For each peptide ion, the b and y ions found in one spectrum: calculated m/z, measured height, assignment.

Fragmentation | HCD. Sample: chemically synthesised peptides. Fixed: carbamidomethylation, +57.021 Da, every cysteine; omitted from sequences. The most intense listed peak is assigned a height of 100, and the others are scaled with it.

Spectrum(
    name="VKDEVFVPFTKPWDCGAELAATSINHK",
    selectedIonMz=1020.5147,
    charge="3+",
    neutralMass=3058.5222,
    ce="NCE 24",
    ms2=[(147.1128,7,"y1"),(228.1707,9,"b2"),(343.1976,6,"b3"),(398.2146,7,"y3"),(472.2402,10,"b4"),(571.3086,15,"b5"),(598.3307,5,"y5"),(686.3379,5,"y13++"),(699.3784,8,"y6"),(718.3770,16,"b6"),(770.4155,11,"y7"),(817.4454,62,"b7"),(841.4526,12,"y8"),(844.9377,5,"b14++"),(885.4174,13,"y16++"),(949.4649,7,"y17++"),(953.4638,9,"b16++"),(954.5367,11,"y9"),(988.9824,17,"b17++"),(1053.5037,8,"b18++"),(1073.5229,5,"y19++"),(1083.5793,7,"y10"),(1110.0457,6,"b19++"),(1122.0493,100,"y20++"),(1145.5643,8,"b20++"),(1171.5835,17,"y21++"),(1245.1177,40,"y22++"),(1359.1732,8,"y24++"),(1371.6686,7,"y13"),(1388.6862,7,"b25++"),(1416.6868,14,"y25++"),(1769.8275,10,"y16")]
)

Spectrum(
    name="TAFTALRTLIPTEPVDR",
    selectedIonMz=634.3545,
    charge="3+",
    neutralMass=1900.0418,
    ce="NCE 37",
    ms2=[(173.0921,33,"b2"),(175.1190,61,"y1"),(290.1459,6,"y2"),(407.2087,18,"y7++"),(486.2671,68,"y4"),(615.3097,15,"y5"),(705.4092,8,"y12++"),(716.3574,30,"y6"),(740.9277,9,"y13++"),(761.4304,8,"b7"),(791.4516,27,"y14++"),(813.4101,100,"y7"),(862.4781,17,"b8"),(864.9858,45,"y15++"),(900.5043,8,"y16++"),(926.4942,10,"y8"),(975.5622,25,"b9"),(1088.6462,15,"b10")]
)

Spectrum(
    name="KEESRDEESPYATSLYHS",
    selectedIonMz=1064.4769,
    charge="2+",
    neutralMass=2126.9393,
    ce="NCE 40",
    ms2=[(243.1088,100,"y2"),(258.1448,2,"b2"),(406.1721,18,"y3"),(474.2195,2,"b4"),(519.2562,3,"y4"),(545.7360,15,"b9++"),(594.2624,17,"b10++"),(606.2882,4,"y5"),(630.3206,6,"b5"),(675.7941,15,"b11++"),(707.3359,4,"y6"),(711.3126,15,"b12++"),(745.3475,11,"b6"),(761.8364,4,"b13++"),(805.3525,6,"b14++"),(861.8945,2,"b15++"),(874.3901,8,"b7"),(1003.4327,14,"b8"),(1090.4647,15,"b9"),(1350.5808,4,"b11"),(1421.6179,3,"b12")]
)

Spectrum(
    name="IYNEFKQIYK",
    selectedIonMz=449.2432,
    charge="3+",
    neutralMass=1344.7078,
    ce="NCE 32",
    ms2=[(147.1128,94,"y1"),(277.1547,13,"b2"),(310.1761,85,"y2"),(413.7447,18,"y6++"),(423.2602,24,"y3"),(478.2660,15,"y7++"),(520.2402,6,"b4"),(535.2875,89,"y8++"),(551.3188,39,"y4"),(616.8192,100,"y9++"),(679.4138,50,"y5"),(826.4822,86,"y6"),(923.4622,30,"b7"),(955.5247,56,"y7"),(1069.5676,23,"y8")]
)

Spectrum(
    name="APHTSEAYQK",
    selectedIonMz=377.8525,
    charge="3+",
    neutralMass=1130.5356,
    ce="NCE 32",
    ms2=[(147.1128,54,"y1"),(219.6210,10,"y3++"),(275.1714,61,"y2"),(306.1561,24,"b3"),(312.1428,6,"b6++"),(438.2347,100,"y3"),(482.2302,52,"y8++"),(494.2358,14,"b5"),(509.2718,87,"y4"),(530.7565,23,"y9++"),(623.2784,45,"b6"),(638.3144,9,"y5"),(694.3155,15,"b7"),(725.3464,32,"y6"),(826.3941,68,"y7"),(963.4531,12,"y8")]
)

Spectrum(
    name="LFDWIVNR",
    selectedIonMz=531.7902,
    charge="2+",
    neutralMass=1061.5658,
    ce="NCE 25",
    ms2=[(175.1190,54,"y1"),(261.1598,32,"b2"),(388.2303,19,"y3"),(475.2481,26,"y7++"),(501.3144,32,"y4"),(562.2660,7,"b4"),(802.4206,100,"y6"),(949.4890,13,"y7")]
)

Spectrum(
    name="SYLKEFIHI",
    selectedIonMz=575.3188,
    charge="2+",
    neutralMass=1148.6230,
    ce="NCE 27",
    ms2=[(132.1019,3,"y1"),(251.1026,91,"b2"),(269.1608,94,"y2"),(364.1867,18,"b3"),(382.2449,6,"y3"),(393.7291,18,"y6++"),(450.2711,63,"y7++"),(492.2816,5,"b4"),(509.7715,94,"b8++"),(529.3133,16,"y4"),(531.8027,15,"y8++"),(621.3243,11,"b5"),(658.3559,59,"y5"),(768.3926,41,"b6"),(786.4509,87,"y6"),(881.4767,100,"b7"),(899.5349,75,"y7"),(1018.5356,11,"b8")]
)

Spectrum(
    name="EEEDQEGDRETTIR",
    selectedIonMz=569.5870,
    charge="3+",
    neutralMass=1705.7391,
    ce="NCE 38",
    ms2=[(175.1190,65,"y1"),(259.0925,12,"b2"),(288.2030,10,"y2"),(388.2247,50,"y6++"),(389.2507,12,"y3"),(445.7382,11,"y7++"),(474.2489,100,"y8++"),(490.2984,21,"y4"),(538.7702,60,"y9++"),(602.7994,82,"y10++"),(619.3409,15,"y5"),(660.3129,73,"y11++"),(724.8342,75,"y12++"),(789.3555,12,"y13++")]
)

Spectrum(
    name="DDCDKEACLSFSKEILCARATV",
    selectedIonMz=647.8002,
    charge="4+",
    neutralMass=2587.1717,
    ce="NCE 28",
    ms2=[(118.0863,17,"y1"),(219.1339,7,"y2"),(231.0612,14,"b2"),(339.1736,6,"y6++"),(395.7156,4,"y7++"),(417.6504,6,"b7++"),(446.2722,4,"y4"),(497.6657,11,"b8++"),(506.1187,5,"b4"),(517.3093,16,"y5"),(580.8264,10,"y10++"),(597.7237,4,"b10++"),(624.3425,23,"y11++"),(677.3399,45,"y6"),(695.0273,6,"y18+++"),(697.8766,37,"y12++"),(733.3696,11,"y19+++"),(741.3927,100,"y13++"),(763.2563,8,"b6"),(786.7132,27,"y20+++"),(790.4240,25,"y7"),(797.9347,34,"y14++"),(824.3715,5,"b21+++"),(825.0555,4,"y21+++"),(834.2934,16,"b7"),(843.3427,17,"b14++"),(899.8848,10,"b15++"),(903.5081,21,"y8"),(913.4686,5,"y16++"),(994.3241,14,"b8"),(1032.5507,12,"y9")]
)

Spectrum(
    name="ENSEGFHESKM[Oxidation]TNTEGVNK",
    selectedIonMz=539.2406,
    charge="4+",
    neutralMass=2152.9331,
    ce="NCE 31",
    ms2=[(147.1128,25,"y1"),(261.1557,37,"y2"),(360.2242,9,"y3"),(417.2456,83,"y4"),(497.5683,34,"y13+++"),(546.2882,34,"y5"),(546.5911,9,"y14+++"),(565.5983,100,"y15+++"),(608.6125,27,"y16+++"),(612.7981,7,"y11++"),(637.6232,85,"y17+++"),(647.3359,34,"y6"),(669.9498,20,"b18+++"),(675.6375,14,"y18+++"),(677.3194,23,"y12++"),(745.8488,16,"y13++"),(761.3788,13,"y7"),(847.8938,16,"y15++"),(862.4265,14,"y8"),(1009.4619,6,"y9")]
)

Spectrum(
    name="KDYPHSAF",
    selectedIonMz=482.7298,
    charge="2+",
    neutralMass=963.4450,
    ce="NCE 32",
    ms2=[(166.0863,100,"y1"),(237.1234,32,"y2"),(244.1292,18,"b2"),(321.1557,89,"b5++"),(324.1554,7,"y3"),(364.6718,84,"b6++"),(400.1903,33,"b7++"),(407.1925,22,"b3"),(461.2143,39,"y4"),(504.2453,22,"b4"),(558.2671,82,"y5"),(641.3042,33,"b5"),(721.3304,29,"y6"),(728.3362,8,"b6"),(799.3734,12,"b7"),(836.3574,51,"y7")]
)

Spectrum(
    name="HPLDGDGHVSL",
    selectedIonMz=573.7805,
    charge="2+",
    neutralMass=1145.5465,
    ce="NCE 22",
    ms2=[(110.0706,12,"H immonium"),(132.1019,2,"y1"),(219.1339,7,"y2"),(235.1190,29,"b2"),(318.2024,6,"y3"),(348.2030,1,"b3"),(415.1830,57,"b8++"),(455.2613,2,"y4"),(463.2299,3,"b4"),(464.7172,100,"b9++"),(505.2511,43,"y10++"),(508.2332,51,"b10++"),(512.2827,6,"y5"),(635.2784,6,"b6"),(684.3311,4,"y7"),(692.2998,3,"b7"),(799.3581,3,"y8"),(829.3588,13,"b8"),(912.4421,19,"y9"),(1009.4949,16,"y10")]
)

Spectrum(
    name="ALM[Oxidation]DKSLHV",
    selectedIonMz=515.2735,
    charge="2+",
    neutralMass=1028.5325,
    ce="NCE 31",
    ms2=[(118.0863,5,"y1"),(185.1284,72,"b2"),(255.1452,100,"y2"),(292.1818,3,"y5++"),(332.1638,12,"b3"),(349.6952,2,"y6++"),(368.2292,10,"y3"),(423.2129,88,"y7++"),(447.1908,9,"b4"),(455.2613,32,"y4"),(456.7340,37,"b8++"),(479.7549,61,"y8++"),(575.2858,6,"b5"),(583.3562,38,"y5"),(662.3178,14,"b6"),(698.3832,66,"y6"),(775.4019,23,"b7"),(845.4186,80,"y7"),(912.4608,6,"b8"),(958.5026,2,"y8")]
)

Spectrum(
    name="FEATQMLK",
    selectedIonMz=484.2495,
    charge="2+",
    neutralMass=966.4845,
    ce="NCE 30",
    ms2=[(147.1128,7,"y1"),(260.1969,7,"y2"),(277.1183,36,"b2"),(348.1554,3,"b3"),(391.2374,8,"y3"),(519.2960,5,"y4"),(620.3436,15,"y5"),(691.3807,100,"y6"),(820.4233,35,"y7")]
)